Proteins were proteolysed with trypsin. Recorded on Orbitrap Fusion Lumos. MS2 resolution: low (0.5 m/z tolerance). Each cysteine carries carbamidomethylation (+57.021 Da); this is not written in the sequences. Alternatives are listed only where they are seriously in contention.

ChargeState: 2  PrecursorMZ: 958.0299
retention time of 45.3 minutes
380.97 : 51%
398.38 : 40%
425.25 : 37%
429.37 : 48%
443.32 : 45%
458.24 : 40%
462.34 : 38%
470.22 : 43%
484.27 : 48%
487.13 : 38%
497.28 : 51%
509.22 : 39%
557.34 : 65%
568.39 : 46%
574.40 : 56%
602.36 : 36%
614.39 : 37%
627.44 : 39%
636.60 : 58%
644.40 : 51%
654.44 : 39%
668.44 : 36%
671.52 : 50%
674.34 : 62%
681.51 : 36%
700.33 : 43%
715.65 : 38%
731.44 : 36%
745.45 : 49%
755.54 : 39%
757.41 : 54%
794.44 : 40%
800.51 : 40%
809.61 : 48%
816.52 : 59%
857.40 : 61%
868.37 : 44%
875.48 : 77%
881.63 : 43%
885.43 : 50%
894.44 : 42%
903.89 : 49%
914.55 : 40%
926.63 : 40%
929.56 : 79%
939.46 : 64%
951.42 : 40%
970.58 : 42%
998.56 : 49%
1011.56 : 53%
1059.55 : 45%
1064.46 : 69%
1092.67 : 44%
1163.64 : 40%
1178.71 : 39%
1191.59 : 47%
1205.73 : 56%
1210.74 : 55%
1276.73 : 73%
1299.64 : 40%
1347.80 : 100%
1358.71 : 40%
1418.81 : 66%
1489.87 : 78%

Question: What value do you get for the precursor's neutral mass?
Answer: Applying (m/z − 1.00728) × 2 yields 1914.045 Da.

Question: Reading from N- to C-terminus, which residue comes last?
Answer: K (lysine).

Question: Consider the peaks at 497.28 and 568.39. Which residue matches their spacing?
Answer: The separation is 71.11, consistent with alanine (A) at residue mass 71.04.

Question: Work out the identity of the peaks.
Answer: y13 at 1347.80, y9 at 929.56, y15 at 1489.87, y12 at 1276.73, y14 at 1418.81, y6 at 674.34, y8 at 816.52, y11 at 1205.73, b6 at 497.28, y7 at 745.45, b7 at 568.39, y10 at 1092.67, y4 at 462.34

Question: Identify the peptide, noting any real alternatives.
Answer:
#1 GPTGIAAAALYIAAVLEGEK (prob. 85%)
#2 PGTGIAAAALYIAAVLEGEK (prob. 15%)
Two adjacent residues could be the other way round.

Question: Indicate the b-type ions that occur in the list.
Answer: b6 and b7.

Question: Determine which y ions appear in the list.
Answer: y4, y6, y7, y8, y9, y10, y11, y12, y13, y14 and y15.